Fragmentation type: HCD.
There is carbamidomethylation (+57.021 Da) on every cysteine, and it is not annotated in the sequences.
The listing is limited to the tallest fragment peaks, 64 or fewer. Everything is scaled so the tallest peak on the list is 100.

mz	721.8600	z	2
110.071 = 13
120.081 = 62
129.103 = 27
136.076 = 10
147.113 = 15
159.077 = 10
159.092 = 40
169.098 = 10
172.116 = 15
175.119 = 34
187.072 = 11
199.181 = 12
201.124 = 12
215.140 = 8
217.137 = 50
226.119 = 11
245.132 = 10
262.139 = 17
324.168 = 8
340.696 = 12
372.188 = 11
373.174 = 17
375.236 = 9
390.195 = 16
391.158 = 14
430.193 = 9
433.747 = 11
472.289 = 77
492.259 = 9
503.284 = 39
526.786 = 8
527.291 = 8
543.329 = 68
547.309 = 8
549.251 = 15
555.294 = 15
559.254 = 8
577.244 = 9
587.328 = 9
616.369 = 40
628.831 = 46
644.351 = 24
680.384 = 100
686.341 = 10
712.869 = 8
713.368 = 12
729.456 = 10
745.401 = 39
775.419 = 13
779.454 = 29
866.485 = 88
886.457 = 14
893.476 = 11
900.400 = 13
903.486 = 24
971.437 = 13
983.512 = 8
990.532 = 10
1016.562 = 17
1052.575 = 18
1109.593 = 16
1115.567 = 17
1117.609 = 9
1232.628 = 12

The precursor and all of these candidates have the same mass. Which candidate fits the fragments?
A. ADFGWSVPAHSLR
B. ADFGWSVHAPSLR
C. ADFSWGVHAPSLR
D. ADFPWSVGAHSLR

Choice B (ADFGWSVHAPSLR). Ion types: b and y; matched: 16 for A, 20 for B, 14 for C and 7 for D.

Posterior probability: 0.99
Matched peaks:
- 110.071: imm. H
- 120.081: imm. F
- 159.077: a2
- 159.092: imm. W
- 169.098: int(AP)
- 175.119: y1
- 187.072: b2
- 201.124: int(SL)
- 324.168: int(SVH)
- 340.696: y6++
- 375.236: y3
- 391.158: b4
- 433.747: y8++
- 472.289: y4
- 526.786: y9++
- 527.291: y9++ 13C
- 543.329: y5
- 549.251: a5
- 555.294: y10++
- 577.244: b5
- 628.831: y11++
- 680.384: y6
- 686.341: y12++
- 779.454: y7
- 866.485: y8
- 900.400: b8
- 971.437: b9
- 1052.575: y9
- 1109.593: y10